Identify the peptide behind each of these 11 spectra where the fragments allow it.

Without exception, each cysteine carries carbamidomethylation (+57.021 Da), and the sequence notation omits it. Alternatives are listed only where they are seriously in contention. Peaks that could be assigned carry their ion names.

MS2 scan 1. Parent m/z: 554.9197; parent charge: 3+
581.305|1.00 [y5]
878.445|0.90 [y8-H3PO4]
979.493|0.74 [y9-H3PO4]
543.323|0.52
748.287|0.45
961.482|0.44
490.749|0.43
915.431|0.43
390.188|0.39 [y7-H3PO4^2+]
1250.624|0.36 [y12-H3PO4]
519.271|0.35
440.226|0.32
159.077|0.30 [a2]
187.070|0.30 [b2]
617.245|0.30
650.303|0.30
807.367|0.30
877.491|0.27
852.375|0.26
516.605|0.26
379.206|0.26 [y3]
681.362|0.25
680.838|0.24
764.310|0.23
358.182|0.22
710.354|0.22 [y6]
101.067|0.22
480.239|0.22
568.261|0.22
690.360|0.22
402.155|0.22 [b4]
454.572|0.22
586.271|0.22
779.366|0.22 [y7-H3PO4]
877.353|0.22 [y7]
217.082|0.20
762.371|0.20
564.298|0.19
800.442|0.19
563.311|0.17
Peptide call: DAQSALTVS(ph)ETTFGR, probability 0.99
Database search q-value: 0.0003 | Species: Escherichia coli | Residues whose order the peaks leave open: D1-A2, Q3-S4, A5-V8, F13-R15

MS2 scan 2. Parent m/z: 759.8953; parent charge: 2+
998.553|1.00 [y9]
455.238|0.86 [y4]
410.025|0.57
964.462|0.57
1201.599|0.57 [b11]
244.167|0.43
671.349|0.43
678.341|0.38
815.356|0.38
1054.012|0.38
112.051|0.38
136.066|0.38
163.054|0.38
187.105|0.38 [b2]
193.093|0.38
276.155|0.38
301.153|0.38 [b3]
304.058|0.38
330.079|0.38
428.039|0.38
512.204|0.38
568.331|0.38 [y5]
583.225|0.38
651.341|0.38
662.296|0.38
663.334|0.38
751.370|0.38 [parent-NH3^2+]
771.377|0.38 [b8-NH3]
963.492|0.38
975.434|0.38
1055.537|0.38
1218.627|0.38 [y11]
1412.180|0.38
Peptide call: SVNYGPLGYIHNGK, probability 0.90
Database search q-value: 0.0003 | Species: Escherichia coli | Residues whose order the peaks leave open: S1-V2, Y4-G5, P6-Y9, N12-K14

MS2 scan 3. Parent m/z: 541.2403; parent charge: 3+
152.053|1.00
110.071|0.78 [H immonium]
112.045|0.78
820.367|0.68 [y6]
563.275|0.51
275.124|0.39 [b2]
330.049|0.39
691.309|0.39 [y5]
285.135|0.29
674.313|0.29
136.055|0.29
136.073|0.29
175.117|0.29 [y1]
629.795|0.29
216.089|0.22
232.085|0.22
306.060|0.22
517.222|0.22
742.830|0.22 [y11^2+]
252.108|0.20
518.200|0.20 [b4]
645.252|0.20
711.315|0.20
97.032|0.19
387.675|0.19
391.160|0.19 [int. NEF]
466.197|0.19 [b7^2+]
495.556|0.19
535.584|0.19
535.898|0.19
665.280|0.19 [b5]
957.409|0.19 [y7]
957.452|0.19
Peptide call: HHNEFHEQCVER, probability 0.99
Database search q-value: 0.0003 | Species: Escherichia coli | Residues whose order the peaks leave open: N3-E4, Q8-E11

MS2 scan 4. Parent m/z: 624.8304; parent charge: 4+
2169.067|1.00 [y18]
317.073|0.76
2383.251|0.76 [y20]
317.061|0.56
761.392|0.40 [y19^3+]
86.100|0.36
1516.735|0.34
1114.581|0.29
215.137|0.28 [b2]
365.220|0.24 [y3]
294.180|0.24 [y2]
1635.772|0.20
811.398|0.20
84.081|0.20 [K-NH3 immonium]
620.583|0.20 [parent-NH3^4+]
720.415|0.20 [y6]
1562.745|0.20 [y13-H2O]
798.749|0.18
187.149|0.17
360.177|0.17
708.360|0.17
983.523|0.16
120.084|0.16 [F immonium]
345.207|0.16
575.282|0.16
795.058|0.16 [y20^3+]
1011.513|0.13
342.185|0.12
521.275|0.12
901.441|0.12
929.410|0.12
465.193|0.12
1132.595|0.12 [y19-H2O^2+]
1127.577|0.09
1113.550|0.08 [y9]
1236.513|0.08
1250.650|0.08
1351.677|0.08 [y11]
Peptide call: LTIPRATYTQTHMDFIIEAFK, probability 0.90
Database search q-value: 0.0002 | Species: Escherichia coli | Residues whose order the peaks leave open: P4-Q10, T11-H12, M13-F15, I16-E18, F20-K21

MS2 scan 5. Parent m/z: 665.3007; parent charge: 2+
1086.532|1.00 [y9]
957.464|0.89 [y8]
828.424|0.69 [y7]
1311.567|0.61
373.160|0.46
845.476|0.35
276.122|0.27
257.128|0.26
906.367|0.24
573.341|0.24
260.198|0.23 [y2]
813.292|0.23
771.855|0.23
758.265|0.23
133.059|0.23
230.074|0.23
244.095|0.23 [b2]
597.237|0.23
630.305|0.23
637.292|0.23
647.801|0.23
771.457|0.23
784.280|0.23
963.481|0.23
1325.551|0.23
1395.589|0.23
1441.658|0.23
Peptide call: DQEENGYAYIK, probability 0.90
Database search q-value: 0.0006 | Species: Escherichia coli | Residues whose order the peaks leave open: D1-Q2, N5-Y9, I10-K11

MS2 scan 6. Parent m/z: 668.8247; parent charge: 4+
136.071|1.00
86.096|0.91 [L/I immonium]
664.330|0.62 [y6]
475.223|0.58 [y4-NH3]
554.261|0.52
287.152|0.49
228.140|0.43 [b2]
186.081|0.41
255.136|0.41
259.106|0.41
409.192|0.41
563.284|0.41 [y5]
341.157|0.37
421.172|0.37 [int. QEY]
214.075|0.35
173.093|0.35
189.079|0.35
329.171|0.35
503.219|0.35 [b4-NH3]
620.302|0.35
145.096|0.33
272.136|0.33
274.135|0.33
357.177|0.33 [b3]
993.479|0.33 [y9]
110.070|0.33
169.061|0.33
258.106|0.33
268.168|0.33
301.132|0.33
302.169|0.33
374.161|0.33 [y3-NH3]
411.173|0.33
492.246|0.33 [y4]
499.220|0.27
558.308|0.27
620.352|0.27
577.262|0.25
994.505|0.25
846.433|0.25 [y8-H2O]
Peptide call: VQEYVANYINADWIESLTATSER, probability 0.60

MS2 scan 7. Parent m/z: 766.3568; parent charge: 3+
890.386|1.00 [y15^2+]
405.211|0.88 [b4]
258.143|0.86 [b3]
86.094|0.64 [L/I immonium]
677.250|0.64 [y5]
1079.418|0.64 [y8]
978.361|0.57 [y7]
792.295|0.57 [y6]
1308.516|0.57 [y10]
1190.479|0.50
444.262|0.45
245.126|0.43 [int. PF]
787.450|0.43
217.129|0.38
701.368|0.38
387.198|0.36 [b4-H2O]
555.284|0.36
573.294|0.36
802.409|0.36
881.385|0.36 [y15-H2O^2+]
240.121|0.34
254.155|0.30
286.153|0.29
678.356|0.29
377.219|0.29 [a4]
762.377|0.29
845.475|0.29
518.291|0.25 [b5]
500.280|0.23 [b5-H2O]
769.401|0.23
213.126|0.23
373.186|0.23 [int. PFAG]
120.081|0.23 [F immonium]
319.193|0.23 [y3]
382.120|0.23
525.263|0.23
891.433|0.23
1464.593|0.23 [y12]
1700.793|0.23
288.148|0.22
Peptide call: SAVFIPFAGVTQTWDDY(ph)TAK, probability 0.99
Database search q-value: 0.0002 | Species: Escherichia coli | Residues whose order the peaks leave open: S1-V3, P6-A8, G9-V10, T11-Q12, D16-Y17, T18-K20

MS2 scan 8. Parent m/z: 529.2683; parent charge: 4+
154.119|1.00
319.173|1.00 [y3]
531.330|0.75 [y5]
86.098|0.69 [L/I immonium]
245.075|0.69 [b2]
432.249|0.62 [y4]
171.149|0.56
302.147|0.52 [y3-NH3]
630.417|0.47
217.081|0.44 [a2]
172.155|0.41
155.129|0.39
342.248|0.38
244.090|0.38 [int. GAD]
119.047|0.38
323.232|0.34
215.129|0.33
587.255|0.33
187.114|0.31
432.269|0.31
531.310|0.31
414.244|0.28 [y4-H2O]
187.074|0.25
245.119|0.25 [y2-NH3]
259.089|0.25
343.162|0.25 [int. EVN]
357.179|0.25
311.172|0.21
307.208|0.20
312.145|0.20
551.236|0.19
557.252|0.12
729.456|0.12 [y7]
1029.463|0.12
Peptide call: DEVNELAEELGADVVVIGSR, probability 0.90
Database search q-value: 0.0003 | Species: Escherichia coli | Residues whose order the peaks leave open: D1-E2, V3-D13, G18-R20

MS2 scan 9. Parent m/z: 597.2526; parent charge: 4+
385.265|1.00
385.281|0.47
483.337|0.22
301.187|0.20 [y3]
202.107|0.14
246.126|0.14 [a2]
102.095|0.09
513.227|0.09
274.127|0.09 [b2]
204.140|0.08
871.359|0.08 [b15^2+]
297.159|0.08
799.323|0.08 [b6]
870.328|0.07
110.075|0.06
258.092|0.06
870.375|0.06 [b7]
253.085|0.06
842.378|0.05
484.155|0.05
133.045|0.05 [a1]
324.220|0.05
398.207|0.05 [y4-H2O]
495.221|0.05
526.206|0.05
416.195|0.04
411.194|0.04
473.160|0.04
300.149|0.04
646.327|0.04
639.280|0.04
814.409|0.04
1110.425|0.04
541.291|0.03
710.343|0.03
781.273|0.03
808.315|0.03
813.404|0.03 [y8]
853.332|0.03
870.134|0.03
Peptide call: CLLCHDAPCSQACPAQTDPGK, probability 0.90
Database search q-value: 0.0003 | Species: Escherichia coli | Residues whose order the peaks leave open: C1-L2, L3-D6, P8-C13, P14-A15, Q16-D18, P19-K21

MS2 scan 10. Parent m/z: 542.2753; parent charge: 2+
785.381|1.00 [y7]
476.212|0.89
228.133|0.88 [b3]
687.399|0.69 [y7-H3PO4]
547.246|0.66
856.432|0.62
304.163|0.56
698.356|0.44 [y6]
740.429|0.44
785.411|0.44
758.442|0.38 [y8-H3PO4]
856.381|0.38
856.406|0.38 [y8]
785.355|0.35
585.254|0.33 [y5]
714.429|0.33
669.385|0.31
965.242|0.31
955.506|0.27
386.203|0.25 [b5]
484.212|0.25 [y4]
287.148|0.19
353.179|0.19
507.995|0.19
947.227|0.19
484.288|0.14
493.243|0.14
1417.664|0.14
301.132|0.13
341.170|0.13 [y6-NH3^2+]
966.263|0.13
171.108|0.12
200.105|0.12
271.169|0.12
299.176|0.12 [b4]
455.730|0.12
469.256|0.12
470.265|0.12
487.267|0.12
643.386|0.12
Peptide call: GAVASLTS(ph)VAK, probability 0.95
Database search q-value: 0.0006 | Residues whose order the peaks leave open: G1-V3, S8-K11

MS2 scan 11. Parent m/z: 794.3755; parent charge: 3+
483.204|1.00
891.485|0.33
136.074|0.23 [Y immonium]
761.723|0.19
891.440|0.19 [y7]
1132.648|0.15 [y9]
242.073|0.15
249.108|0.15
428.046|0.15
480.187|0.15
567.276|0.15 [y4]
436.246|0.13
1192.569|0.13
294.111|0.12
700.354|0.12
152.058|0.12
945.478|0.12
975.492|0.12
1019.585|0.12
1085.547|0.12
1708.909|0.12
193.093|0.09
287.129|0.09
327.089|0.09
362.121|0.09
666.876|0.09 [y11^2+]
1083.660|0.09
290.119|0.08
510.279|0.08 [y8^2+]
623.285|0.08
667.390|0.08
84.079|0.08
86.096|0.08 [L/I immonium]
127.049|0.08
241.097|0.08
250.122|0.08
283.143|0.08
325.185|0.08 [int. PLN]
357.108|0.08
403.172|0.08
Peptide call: IGYS(ph)GDSSSDISLKPLNYEQK, probability 0.20 or IGY(ph)SGDSSSDISLKPLNYEQK, probability 0.20 or IGYSGDSSS(ph)DISLKPLNYEQK, probability 0.15 or IGYSGDSS(ph)SDISLKPLNYEQK, probability 0.15
The fragments leave the site open.

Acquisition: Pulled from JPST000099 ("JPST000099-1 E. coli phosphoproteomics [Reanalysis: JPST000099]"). Organism of origin: Escherichia coli. Protein digestion was performed with trypsin. The peptides were measured on TripleTOF 5600.